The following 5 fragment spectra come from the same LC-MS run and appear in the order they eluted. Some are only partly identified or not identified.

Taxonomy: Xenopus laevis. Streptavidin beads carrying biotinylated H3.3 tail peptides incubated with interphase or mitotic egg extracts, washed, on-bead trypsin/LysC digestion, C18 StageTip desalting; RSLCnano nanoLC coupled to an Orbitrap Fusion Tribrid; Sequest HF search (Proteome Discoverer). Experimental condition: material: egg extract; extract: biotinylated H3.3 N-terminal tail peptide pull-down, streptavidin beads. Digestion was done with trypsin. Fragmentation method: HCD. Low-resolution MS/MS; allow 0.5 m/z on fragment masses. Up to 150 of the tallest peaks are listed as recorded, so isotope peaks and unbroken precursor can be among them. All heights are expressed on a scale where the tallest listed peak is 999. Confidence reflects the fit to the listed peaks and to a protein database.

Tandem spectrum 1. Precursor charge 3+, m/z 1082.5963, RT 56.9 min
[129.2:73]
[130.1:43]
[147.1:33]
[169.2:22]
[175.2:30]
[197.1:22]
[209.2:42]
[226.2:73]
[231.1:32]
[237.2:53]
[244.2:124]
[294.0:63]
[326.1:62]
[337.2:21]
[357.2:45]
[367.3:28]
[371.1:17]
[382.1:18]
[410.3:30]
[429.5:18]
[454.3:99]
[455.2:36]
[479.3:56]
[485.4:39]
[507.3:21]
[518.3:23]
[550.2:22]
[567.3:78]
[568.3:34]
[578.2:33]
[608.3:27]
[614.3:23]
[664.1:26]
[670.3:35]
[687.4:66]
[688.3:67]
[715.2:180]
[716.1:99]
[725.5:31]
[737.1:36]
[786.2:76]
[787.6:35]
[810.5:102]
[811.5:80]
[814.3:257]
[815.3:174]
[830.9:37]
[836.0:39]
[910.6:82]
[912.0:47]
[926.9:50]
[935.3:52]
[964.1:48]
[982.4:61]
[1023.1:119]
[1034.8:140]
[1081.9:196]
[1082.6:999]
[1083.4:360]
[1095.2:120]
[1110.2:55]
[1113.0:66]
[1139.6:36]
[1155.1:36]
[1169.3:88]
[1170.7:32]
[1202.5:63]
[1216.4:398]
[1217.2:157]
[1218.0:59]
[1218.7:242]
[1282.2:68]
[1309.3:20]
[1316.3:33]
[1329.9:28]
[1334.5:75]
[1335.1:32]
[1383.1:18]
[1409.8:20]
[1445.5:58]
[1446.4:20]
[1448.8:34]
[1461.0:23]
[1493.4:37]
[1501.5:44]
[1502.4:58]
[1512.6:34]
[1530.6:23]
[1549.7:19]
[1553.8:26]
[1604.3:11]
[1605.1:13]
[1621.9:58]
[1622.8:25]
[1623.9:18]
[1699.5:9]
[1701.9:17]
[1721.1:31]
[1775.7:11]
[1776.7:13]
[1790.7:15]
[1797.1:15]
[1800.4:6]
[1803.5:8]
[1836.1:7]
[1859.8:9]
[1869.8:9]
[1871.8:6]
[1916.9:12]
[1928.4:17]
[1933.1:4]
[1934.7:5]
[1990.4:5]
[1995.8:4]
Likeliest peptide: GYEEVHVPALKPKPFASDEQLVPVEKLPK via the M+1 peak
Estimated confidence: near certain
Modified residues: none | Molecular formula: C151H238N36O43 | Calculated monoisotopic mass: 3243.7544 Da
Ions assigned: y1-H2O at 129.2; y1 at 147.1; y2-H2O at 226.2; y2 at 244.2; y3 at 357.2; b4 at 479.3; y4 at 485.4; a5 at 550.2; b5 at 578.2; y5 at 614.3; a6 at 687.4; b6 at 715.2; b6 isotope at 716.1; y7 at 810.5; b7 at 814.3; b7 isotope at 815.3; b9 at 982.4; b10 at 1095.2; y22²⁺ at 1216.4; b22²⁺ at 1218.0; b24²⁺ at 1316.3; y24²⁺ at 1334.5; b13 at 1448.8; b27²⁺ at 1501.5; y27²⁺ at 1512.6; b28²⁺ at 1549.7; y16 at 1797.1

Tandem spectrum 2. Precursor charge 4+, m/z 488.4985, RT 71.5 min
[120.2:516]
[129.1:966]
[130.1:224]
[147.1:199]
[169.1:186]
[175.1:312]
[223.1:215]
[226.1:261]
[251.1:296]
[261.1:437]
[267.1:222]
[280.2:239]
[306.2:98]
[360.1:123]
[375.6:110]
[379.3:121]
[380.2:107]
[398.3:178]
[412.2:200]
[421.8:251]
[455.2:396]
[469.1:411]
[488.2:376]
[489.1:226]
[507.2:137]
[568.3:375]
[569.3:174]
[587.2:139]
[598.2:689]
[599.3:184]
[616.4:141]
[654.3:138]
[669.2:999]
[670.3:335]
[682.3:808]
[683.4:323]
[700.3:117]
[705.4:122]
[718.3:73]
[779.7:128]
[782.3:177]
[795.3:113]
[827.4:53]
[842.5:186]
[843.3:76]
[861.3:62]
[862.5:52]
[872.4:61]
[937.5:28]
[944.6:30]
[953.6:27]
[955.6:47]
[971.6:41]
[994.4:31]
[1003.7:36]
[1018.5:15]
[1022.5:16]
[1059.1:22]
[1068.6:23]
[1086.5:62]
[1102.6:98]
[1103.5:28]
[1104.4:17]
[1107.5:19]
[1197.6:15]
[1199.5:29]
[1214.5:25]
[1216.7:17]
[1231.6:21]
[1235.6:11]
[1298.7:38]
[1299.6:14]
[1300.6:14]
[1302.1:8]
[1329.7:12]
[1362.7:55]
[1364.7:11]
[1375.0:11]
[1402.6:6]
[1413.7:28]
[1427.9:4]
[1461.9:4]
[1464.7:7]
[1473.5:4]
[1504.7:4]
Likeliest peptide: FDKPVMEFLHECIVNK via the M+2 peak
Estimated confidence: near certain
Modified residues: none | Molecular formula: C89H137N21O24S2 | Calculated monoisotopic mass: 1947.9587 Da
Ions assigned: immonium F at 120.2; y1-H2O at 129.1; y1 at 147.1; y2 at 261.1; y3 at 360.1; y7²⁺ at 421.8; y11³⁺ or y4-H2O at 455.2; b5 at 587.2; y10²⁺ at 616.4; y11²⁺ at 682.3; b6-H2O at 700.3; y6 at 705.4; b6 at 718.3; y13²⁺ at 779.7; b13²⁺ at 795.3; y7 at 842.5; y7 isotope at 843.3; y8-H2O at 937.5; y8 at 955.6; b8 at 994.4; y9 at 1102.6; y9 isotope at 1103.5; b9 at 1107.5; y10-NH3 at 1214.5; y10 at 1231.6; y11 at 1362.7

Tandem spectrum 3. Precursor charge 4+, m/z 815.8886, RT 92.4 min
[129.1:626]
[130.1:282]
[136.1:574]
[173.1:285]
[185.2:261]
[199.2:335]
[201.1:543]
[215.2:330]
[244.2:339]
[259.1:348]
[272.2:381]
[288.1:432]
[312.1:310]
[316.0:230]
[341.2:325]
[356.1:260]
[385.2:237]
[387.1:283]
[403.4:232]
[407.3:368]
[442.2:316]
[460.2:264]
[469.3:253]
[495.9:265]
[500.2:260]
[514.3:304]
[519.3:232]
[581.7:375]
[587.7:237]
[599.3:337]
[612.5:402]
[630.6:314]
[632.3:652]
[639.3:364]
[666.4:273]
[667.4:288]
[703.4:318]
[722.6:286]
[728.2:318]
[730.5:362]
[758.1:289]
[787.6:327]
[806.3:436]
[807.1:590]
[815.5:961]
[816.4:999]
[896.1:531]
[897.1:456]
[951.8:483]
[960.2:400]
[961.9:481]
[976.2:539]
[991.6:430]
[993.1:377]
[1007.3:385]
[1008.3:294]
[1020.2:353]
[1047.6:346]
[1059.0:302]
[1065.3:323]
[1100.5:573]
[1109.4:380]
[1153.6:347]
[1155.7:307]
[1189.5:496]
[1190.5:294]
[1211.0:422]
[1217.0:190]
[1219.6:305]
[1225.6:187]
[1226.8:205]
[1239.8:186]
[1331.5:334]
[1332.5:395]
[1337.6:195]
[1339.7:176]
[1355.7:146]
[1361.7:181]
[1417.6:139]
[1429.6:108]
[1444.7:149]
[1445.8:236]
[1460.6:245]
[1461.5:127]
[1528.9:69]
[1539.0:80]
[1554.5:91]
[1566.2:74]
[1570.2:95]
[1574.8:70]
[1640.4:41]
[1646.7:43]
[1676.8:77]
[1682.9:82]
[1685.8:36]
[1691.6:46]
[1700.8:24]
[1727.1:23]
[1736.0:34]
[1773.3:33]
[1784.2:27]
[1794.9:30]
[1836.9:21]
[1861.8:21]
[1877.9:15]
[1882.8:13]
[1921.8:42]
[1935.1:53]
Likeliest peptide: EIKDQNLLSEAVENCIEAAGYEHAPEMQK via the M+1 peak
Estimated confidence: near certain
Modified residues: none | Molecular formula: C138H219N37O50S2 | Calculated monoisotopic mass: 3258.5173 Da | Protein's organism: Xenopus laevis
Ions assigned: y1-H2O at 129.1; immonium Y at 136.1; a2 at 215.2; y5 at 632.3; y6 at 703.4; b6 at 728.2; y14²⁺ at 787.6; y16²⁺ at 896.1; y21²⁺ at 1153.6; y10 at 1189.5; y10 isotope at 1190.5; b22²⁺ at 1211.0; y12 at 1331.5; y13 at 1460.6; y13 isotope at 1461.5; y28²⁺ at 1566.2; y15 at 1676.8

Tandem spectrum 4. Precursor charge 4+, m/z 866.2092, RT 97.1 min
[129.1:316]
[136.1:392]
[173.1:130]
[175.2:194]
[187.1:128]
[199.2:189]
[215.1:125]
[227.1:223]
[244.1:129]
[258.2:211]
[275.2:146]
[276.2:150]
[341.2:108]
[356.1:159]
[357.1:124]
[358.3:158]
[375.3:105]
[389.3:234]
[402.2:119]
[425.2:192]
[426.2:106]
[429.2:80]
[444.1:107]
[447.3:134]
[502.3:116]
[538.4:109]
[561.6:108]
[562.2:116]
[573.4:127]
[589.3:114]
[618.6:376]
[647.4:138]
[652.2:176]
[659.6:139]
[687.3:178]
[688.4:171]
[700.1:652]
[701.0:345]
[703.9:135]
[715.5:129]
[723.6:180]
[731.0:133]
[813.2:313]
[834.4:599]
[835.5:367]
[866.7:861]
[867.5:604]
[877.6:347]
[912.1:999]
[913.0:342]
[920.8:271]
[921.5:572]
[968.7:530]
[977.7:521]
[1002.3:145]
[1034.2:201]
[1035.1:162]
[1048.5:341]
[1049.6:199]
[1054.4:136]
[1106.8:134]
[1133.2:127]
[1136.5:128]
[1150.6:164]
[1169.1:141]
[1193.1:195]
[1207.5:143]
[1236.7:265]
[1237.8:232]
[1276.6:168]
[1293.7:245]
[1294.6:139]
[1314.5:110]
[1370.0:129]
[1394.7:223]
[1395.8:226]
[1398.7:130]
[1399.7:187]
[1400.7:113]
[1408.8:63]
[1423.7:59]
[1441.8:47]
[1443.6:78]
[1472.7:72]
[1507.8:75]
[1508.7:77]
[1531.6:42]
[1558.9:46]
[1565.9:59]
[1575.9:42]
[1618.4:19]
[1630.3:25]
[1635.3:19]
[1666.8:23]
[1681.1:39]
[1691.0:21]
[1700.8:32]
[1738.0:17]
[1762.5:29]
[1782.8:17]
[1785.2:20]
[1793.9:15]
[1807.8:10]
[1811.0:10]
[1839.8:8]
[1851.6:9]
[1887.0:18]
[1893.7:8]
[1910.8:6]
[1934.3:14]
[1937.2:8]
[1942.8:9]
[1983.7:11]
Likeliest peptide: HHFTRPAQFIYPEESIITGSTTLFNALLTR via the M+1 peak
Estimated confidence: likely
Could also be: HHFTRPAQFIYPEESIITGSTTLFN(deam)ALLTR (long shot)
The 1 Da shift has two readings: isotope or deamidation.
Ions assigned (first sequence): immonium Y at 136.1; y1 at 175.2; y2-H2O at 258.2; b2 at 275.2; y2 at 276.2; y3 at 389.3; y4 at 502.3; b9²⁺ at 562.2; y5 at 573.4; b10²⁺ at 618.6; y12²⁺ at 647.4; b16³⁺ at 652.2; y6 at 687.3; b11²⁺ at 700.1; b18³⁺ at 723.6; b13²⁺ at 813.2; y7 at 834.4; y7 isotope at 835.5; b14²⁺ at 877.6; b15-H2O²⁺ at 912.1; b15²⁺ at 920.8; b16²⁺ at 977.7; b17²⁺ at 1034.2; y9 at 1048.5; y9 isotope at 1049.6; b21²⁺ or a10 at 1207.5; y11 at 1236.7; y11 isotope at 1237.8; y12-NH3 at 1276.6; y12 at 1293.7; y12 isotope at 1294.6; b23²⁺ at 1314.5; y13 at 1394.7; y13 isotope at 1395.8; b11 at 1398.7; y14 at 1507.8; y14 isotope at 1508.7; y16-NH3 at 1691.0

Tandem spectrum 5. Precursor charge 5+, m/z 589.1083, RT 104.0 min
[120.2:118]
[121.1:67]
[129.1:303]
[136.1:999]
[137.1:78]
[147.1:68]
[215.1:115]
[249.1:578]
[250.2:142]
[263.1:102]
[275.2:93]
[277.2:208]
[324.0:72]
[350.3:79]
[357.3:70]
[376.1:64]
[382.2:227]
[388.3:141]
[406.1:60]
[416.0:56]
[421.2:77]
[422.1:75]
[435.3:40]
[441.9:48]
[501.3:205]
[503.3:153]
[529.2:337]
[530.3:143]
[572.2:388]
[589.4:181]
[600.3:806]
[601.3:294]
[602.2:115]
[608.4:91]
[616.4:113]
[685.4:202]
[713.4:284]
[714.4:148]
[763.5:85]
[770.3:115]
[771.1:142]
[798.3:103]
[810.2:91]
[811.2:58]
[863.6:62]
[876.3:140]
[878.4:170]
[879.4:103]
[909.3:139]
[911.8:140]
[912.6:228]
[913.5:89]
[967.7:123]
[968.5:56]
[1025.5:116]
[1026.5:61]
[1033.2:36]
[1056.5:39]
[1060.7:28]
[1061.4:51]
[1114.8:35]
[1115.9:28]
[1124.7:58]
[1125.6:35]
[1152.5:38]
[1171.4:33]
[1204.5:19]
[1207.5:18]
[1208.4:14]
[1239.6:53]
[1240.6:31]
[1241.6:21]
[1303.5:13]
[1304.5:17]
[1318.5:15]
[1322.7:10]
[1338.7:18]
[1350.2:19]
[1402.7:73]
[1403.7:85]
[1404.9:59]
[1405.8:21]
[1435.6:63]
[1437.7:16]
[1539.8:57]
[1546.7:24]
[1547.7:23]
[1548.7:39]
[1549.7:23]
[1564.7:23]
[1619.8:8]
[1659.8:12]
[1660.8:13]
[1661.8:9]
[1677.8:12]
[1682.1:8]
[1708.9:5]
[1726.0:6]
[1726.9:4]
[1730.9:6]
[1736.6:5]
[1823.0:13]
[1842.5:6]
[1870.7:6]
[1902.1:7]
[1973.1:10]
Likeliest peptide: RPGAFAIYLEPWHYDVFDFLDLKK via the M+1 peak
Estimated confidence: near certain
Modified residues: none | Molecular formula: C144H202N32O35 | Calculated monoisotopic mass: 2939.5010 Da
Ions assigned: immonium F at 120.2; a1 at 129.1; immonium Y at 136.1; y1 at 147.1; y2 at 275.2; b7²⁺ at 357.3; b4 at 382.2; y3 at 388.3; a5 at 501.3; y4 at 503.3; b5 at 529.2; b5 isotope at 530.3; a6 at 572.2; b6 at 600.3; b6 isotope at 601.3; b11²⁺ or y14³⁺ at 608.4; y5 at 616.4; a7 at 685.4; b7 at 713.4; b7 isotope at 714.4; y6 at 763.5; y12²⁺ or b13²⁺ at 770.3; y13²⁺ at 863.6; b8 at 876.3; y7 at 878.4; y7 isotope at 879.4; b15²⁺ at 909.3; y14²⁺ at 911.8; y15-H2O²⁺ at 967.7; y8 at 1025.5; y8 isotope at 1026.5; y16²⁺ at 1033.2; y17²⁺ at 1114.8; y9 at 1124.7; y9 isotope at 1125.6; y18²⁺ at 1171.4; y10 at 1239.6; y10 isotope at 1240.6; y11 at 1402.7; y12 at 1539.8